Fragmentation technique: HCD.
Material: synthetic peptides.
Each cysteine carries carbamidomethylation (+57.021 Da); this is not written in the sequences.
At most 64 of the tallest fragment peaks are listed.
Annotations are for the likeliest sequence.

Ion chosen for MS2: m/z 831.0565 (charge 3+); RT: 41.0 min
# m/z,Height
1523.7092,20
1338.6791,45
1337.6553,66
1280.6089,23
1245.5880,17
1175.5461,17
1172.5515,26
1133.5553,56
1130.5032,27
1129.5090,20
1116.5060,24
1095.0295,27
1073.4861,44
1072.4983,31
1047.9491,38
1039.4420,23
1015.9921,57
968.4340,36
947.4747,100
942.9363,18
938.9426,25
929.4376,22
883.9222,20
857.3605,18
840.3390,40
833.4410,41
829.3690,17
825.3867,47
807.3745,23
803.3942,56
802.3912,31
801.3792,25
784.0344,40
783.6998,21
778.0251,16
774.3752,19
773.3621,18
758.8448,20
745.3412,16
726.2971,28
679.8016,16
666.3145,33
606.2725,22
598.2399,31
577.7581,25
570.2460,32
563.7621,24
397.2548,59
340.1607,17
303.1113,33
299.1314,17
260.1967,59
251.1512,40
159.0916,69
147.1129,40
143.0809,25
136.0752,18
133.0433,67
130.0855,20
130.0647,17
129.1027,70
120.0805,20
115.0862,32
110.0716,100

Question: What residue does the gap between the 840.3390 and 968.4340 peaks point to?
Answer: The gap amounts to 128.0950; the matching residue is lysine (K) at residue mass 128.0950.

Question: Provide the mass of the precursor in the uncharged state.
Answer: 2490.148 Da, where the mass equals 3 times (m/z − 1.00728).

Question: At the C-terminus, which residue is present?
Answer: Lysine, K.

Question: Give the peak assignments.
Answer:
Imm-H	110.0716
a2+	115.0862
Imm-F	120.0805
y1-H2O+	129.1027
y1-NH3+	130.0855
Imm-C(cam)	133.0433
Imm-Y	136.0752
b2+	143.0809
y1+	147.1129
Imm-W	159.0916
internal-LH	251.1512
y2+	260.1967
b3+	303.1113
y3+	397.2548
a6+	570.2460
b10++	577.7581
b6+	598.2399
b11++	606.2725
b12++	679.8016
b7+	726.2971
y18+++	783.6998
y18+++ iso1	784.0344
y19+++	807.3745
p-NH3+++	825.3867
y6+	833.4410
b8+	840.3390
y14-NH3++	938.9426
y7+	947.4747
b9+	968.4340
y15++	1015.9921
b17-NH3++	1039.4420
b17++	1047.9491
y17++	1095.0295
y8+	1133.5553
y9+	1280.6089
y10+	1337.6553
y11+	1523.7092

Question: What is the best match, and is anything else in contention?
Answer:
#1 AACSAHQNKWGFWNCYLHLK, 99%